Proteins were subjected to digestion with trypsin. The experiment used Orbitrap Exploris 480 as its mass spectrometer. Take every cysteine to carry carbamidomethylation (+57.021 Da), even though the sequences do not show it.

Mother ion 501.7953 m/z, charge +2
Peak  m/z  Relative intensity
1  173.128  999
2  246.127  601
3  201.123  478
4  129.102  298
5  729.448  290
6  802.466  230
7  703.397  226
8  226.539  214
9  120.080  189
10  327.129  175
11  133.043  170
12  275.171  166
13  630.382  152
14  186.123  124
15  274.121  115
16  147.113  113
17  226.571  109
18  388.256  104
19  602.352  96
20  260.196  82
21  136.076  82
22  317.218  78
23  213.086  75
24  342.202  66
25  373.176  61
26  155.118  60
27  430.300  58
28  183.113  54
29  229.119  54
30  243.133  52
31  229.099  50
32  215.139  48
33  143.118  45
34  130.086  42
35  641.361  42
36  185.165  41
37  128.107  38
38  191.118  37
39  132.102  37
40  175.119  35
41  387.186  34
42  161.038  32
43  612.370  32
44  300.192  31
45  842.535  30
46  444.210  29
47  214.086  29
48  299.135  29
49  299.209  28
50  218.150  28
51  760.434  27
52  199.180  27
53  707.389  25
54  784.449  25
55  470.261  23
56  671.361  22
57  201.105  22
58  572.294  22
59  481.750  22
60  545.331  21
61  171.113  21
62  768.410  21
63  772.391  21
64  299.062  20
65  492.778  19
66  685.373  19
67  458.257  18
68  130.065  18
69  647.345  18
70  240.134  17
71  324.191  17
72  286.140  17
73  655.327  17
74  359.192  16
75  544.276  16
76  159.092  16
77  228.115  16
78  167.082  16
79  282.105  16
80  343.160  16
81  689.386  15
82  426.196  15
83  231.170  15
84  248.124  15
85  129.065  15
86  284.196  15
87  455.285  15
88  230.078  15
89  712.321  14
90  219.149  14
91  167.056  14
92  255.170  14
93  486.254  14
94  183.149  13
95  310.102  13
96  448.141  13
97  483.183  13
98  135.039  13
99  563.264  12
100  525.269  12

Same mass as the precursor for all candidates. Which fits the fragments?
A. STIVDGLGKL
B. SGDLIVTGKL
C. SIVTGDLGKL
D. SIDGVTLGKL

Answer: C

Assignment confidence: confident
Marked peaks: 132.10 (y1), 173.13 (a2), 183.11 (b2-H2O), 201.12 (b2), 260.20 (y2), 286.14 (internal GDL), 299.21 (y3-H2O), 300.19 (b3), 317.22 (y3), 343.16 (internal GDLG), 387.19 (internal TGDL), 430.30 (y4), 458.26 (b5), 545.33 (y5), 602.35 (y6), 703.40 (y7), 784.45 (y8-H2O), 802.47 (y8)